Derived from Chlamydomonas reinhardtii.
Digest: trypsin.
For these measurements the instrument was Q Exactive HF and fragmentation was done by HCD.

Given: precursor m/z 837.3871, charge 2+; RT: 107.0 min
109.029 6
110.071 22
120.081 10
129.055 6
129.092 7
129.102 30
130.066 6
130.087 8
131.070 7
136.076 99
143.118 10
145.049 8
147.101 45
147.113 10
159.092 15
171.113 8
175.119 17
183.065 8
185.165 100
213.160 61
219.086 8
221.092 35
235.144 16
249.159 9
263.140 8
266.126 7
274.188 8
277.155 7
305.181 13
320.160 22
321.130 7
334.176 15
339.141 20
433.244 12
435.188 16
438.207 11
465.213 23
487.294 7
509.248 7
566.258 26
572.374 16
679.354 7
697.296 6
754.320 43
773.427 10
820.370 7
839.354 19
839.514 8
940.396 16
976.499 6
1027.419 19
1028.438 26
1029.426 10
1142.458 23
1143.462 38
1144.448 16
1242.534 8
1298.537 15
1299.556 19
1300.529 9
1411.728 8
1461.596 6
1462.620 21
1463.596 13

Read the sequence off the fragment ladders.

The precursor, m/z 837.3871 with charge state 2+, has neutral mass 1672.760 Da.

y series, C-terminal end first, starting from the mass of water plus a proton (19.018):
y1 147.113: +128.095 = K
y3 305.181: +158.068 = a gap, perhaps A + S, or G + T
y4 465.213: +160.032 = C(+57.02)
y5 566.258: +101.045 = T
y6 697.296: +131.038 = M
y7 754.320: +57.024 = G
y8 940.396: +186.076 = W
y9 1027.419: +87.023 = S
y10 1142.458: +115.039 = D
y12 1298.537: +156.079 = a gap, perhaps G + V
y13 1461.596: +163.059 = Y
From the last y ion to the intact peptide (MH+): 212.17 = a gap, perhaps L/I + V

For the b series, read from the N-terminus and start from a proton (1.007):
b2 213.160: +212.153 = a gap, perhaps L/I + V
b4 433.244: +220.084 = a gap, perhaps G + Y

b 433.244 plus y 1298.537 differs from the neutral mass plus two protons by 57.01 = G
b 433.244 plus y 1142.458 differs from the neutral mass plus two protons by 99.07 = V

Together the steps give (212.153 Da)YGVDSWGMTC[+57.0215](158.068 Da)K, with each open stretch written as its mass.

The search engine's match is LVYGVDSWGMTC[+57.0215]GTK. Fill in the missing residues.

Gap 212.153 -> LV (212.152)
Gap 158.068 -> GT (158.069)
Total: 1672.759 Da calculated, 1672.760 Da from the precursor.

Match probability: 99%
Ions assigned:
y_1-H2O+ 129.102
y_1-NH3+ 130.087
Imm-Y 136.076
y_1+ 147.113
Imm-W 159.092
a_2+ 185.165
b_2+ 213.160
internal-YG 221.092
internal-VY-CO 235.144
internal-VY 263.140
y_3+ 305.181
internal-VYG 320.160
b_4+ 433.244
internal-YGVD 435.188
y_4+ 465.213
y_5+ 566.258
y_6+ 697.296
y_7+ 754.320
y_8+ 940.396
y_9+ 1027.419
y_10+ 1142.458
y_12+ 1298.537
y_13+ 1461.596